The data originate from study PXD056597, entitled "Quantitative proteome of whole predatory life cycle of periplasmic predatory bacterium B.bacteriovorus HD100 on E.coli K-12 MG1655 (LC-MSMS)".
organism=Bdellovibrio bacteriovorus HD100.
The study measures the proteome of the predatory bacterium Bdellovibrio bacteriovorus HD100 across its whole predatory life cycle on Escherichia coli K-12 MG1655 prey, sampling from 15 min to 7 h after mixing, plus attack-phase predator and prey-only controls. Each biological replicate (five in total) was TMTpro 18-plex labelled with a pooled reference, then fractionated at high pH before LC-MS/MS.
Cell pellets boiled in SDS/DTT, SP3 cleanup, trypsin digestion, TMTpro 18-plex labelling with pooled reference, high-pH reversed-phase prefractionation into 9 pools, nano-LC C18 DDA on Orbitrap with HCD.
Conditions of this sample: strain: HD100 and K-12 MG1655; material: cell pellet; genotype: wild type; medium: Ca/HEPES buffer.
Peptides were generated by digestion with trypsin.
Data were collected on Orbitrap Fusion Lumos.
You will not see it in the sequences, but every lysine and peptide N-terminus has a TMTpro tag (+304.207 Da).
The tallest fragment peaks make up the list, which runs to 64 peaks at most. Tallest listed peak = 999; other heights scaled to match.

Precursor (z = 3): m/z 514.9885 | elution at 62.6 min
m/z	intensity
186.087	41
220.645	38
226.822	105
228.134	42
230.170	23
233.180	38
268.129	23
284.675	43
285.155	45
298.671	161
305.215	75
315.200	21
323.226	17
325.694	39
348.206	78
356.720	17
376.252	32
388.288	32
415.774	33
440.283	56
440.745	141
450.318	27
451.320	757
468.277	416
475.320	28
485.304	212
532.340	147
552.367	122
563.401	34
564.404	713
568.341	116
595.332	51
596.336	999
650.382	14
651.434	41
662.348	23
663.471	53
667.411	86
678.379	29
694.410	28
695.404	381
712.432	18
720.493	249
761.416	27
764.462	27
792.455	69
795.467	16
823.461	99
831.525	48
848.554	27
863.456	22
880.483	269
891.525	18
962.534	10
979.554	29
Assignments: 451.320 -> y1+; 564.404 -> y2+; 663.471 -> y3+; 720.493 -> y4+; 848.554 -> y5+; 468.277 -> b1+; 596.336 -> b2+; 695.404 -> b3+; 823.461 -> b4+; 880.483 -> b5+; 979.554 -> b6+; 831.525 -> y5-NH3+; 678.379 -> b3-NH3+; 863.456 -> b5-NH3+; 962.534 -> b6-NH3+; 440.283 -> a1+; 568.341 -> a2+; 667.411 -> a3+; 795.467 -> a4+; 186.087 -> int QG; 228.134 -> int QV; 285.155 -> int VQG; 305.215 -> cleaved tag
Interpretation: YQVQGVLK
ID confidence: 99%
Other possibilities: -
Modifications: only the fixed ones
Molecular formula: C59[13C]14H121N13[15N]4O18
Calculated mass: 1541.9427 Da
Precursor error: +0.7 ppm
Intensity explained: 73%
Backbone bonds with an ion: 7 of 7
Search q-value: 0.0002
Source protein: EcxA zinc-binding domain-containing protein (Bd3137, Q6MIL8)
Measured neutral mass: 1541.944 Da
Residues the ladder does not order: none
Likely interfering peptide: AVGPYVVTK, 3+, precursor 514.66. Ions: 475.320 -> b2+; 532.340 -> b3+; 552.367 -> y2+; 651.434 -> y3+; 792.455 -> b5+; 891.525 -> b6+